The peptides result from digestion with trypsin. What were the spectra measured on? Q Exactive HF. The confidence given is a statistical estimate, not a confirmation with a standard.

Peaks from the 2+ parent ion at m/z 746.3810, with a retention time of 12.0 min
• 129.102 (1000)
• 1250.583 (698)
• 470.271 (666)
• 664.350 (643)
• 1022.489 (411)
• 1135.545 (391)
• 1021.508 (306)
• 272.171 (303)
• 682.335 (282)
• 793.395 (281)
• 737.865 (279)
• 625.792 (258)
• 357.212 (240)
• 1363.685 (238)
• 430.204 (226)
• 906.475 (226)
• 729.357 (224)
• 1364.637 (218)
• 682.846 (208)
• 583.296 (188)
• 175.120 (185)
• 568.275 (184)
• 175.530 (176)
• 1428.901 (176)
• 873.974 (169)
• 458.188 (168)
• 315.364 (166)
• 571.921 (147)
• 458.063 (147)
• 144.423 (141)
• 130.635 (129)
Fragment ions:
- 175.120: y1
- 272.171: y2
- 470.271: y4
- 664.350: y6
- 793.395: y7
- 906.475: y8
- 1021.508: y9
- 1135.545: y10
- 568.275: y10++
- 1250.583: y11
- 625.792: y11++
- 682.335: y12++
- 357.212: b3
- 1022.489: b9
- 737.865: p-NH3++
- 458.188: internal-IDND
Top candidate: KIDNDLEGHPTPR 99%
Mods: none
Formula: C63H102N20O22
Theoretical neutral mass: 1490.7478 Da
Cleavages seen: 10 of 12
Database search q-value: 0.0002
Measured neutral mass: 1490.747 Da